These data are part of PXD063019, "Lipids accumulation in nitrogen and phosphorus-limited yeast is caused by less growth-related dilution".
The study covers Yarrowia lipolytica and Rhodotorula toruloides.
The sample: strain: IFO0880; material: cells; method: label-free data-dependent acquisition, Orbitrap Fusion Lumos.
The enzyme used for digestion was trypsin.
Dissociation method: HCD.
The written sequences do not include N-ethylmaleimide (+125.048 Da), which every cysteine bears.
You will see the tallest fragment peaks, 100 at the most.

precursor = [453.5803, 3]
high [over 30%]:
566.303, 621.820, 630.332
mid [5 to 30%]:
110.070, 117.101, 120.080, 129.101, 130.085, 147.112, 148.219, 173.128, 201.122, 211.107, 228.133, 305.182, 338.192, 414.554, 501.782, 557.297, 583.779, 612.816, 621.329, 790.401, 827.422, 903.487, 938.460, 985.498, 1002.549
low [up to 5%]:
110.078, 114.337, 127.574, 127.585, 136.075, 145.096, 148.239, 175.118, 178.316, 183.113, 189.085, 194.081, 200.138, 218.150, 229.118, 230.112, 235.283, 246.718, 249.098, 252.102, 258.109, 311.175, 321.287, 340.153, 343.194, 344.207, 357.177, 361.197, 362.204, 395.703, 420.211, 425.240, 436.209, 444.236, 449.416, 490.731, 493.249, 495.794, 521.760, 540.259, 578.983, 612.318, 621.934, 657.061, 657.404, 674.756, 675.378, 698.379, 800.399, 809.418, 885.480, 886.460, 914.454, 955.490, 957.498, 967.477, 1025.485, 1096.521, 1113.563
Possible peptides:
1. VQEVLDRVDSAK: 99%
Elemental formula: C57H99N17O21
Bonds covered: 10 of 11
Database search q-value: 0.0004
Observed mass: 1357.719 Da
Peak identities:
y1	147.11
y2	218.15
y3	305.18
y4	420.21
y6	675.38
y6++	338.19
y7	790.40
y7++	395.70
y8	903.49
y9	1002.55
y9++	501.78
y10++	566.30
y11++	630.33
b2	228.13
b3	357.18
y1-H2O	129.10
y1-NH3	130.09
y2-NH3	201.12
y8-H2O	885.48
y8-NH3	886.46
y10-H2O++	557.30
y11-H2O++	621.33
y11-NH3++	621.82
b2-NH3	211.11
b3-NH3	340.15
a2	200.14
internal EV	229.12
internal QE-CO	230.11
internal QE	258.11